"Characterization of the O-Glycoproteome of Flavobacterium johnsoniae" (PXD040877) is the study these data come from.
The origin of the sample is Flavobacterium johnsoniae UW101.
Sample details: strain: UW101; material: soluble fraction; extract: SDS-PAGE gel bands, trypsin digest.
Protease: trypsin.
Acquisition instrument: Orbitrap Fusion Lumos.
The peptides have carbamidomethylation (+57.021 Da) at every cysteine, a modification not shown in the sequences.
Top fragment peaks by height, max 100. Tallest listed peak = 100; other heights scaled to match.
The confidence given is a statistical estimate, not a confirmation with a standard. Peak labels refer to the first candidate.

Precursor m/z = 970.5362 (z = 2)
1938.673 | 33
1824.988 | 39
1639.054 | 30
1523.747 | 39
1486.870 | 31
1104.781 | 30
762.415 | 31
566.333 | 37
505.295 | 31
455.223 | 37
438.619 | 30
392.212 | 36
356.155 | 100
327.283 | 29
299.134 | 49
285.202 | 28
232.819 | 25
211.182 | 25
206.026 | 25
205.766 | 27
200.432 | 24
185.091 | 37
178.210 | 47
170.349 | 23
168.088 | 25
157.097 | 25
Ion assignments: a2+ = 157.10 | b2+ = 185.09 | b3+ = 299.13 | b4+ = 356.16 | y4+ = 392.21 | b5+ = 455.22 | y5+ = 505.30
Hits:
  (+26.02)-SANGVLNGLQTLLQISSAK 40%